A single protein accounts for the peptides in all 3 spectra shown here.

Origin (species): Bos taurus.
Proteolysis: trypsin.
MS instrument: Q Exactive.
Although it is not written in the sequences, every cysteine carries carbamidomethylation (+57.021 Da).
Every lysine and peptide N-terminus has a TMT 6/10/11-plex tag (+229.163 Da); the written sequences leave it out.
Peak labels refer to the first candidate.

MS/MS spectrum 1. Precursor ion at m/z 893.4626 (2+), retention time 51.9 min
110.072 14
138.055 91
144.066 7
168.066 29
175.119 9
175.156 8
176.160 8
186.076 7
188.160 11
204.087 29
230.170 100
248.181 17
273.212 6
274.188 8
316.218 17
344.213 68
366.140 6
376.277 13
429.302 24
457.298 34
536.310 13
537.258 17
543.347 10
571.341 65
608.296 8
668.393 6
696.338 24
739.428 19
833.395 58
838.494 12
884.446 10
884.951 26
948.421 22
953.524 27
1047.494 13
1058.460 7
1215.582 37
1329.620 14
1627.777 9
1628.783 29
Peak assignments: H immonium (110.072) | whole tag (230.170) | a1 (316.218) | b1 (344.213) | y1 (376.277) | a2 (429.302) | b2 (457.298) | y2 (536.310) | a3 (543.347) | b3 (571.341) | y8^2 (608.296) | b4 (668.393) | y3 (696.338) | b5 (739.428) | y4 (833.395) | b6 (838.494) | precursor-18^2 (884.446) | precursor-17^2 (884.951) | y5 (948.421) | b7 (953.524) | y6 (1047.494) | y8 (1215.582) | y9 (1329.620)
Best match: NINPAVDHCCK
Match probability: 99%
Also possible: nothing close

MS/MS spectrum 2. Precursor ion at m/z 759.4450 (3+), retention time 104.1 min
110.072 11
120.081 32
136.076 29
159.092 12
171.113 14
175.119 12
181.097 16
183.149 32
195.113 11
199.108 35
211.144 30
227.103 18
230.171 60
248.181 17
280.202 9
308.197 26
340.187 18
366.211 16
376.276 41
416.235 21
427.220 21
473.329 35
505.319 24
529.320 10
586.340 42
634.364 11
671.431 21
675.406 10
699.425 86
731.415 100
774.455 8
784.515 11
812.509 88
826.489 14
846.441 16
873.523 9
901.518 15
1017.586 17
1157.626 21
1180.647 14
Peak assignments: int(IG) (171.113) | int(PT-18) (181.097) | int(LP-28) (183.149) | int(PP) (195.113) | int(PT) (199.108) | int(LP) (211.144) | int(PE) (227.103) | whole tag (230.171) | int(LPP) (308.197) | y4^2 (366.211) | y1 (376.276) | b2 (416.235) | int(PTLD) (427.220) | y2 (505.319) | b3 (529.320) | b4 (586.340) | y3 (634.364) | a5 (671.431) | b5 (699.425) | y4 (731.415) | a6 (784.515) | b6 (812.509) | y5 (846.441) | y8 (1157.626)
Best match: ADIGLLPPLPTLDPEEK
Match probability: 99%
Also possible: nothing close

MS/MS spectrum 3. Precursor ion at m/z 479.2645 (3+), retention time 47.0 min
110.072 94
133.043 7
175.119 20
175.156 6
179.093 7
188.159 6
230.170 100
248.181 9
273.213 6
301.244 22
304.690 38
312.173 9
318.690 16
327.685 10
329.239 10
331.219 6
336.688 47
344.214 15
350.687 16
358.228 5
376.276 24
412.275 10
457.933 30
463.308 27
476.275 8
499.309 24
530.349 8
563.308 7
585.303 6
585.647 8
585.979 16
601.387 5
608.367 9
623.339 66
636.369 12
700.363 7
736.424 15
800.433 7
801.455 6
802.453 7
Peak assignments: H immonium (110.072) | C(cam) immonium (133.043) | whole tag (230.170) | a1 (301.244) | y3^2 (312.173) | b1 (329.239) | b4^2 (350.687) | y1 (376.276) | b2-64 (412.275) | precursor-64^3 (457.933) | y2 (463.308) | b2 (476.275) | b3-64 (499.309) | b3 (563.308) | y3 (623.339) | b4-64 (636.369) | b4 (700.363) | y4 (736.424)
Best match: VM[+15.9949]SHICSK
Match probability: 99%
Also possible: nothing close

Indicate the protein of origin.
Afamin (AFM, G3MYZ3).

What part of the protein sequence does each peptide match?
ADIGLLPPLPTLDPEEK (131-147), VMSHICSK (284-291), NINPAVDHCCK (490-500).

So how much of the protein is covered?
Coverage 6% (36/604 residues).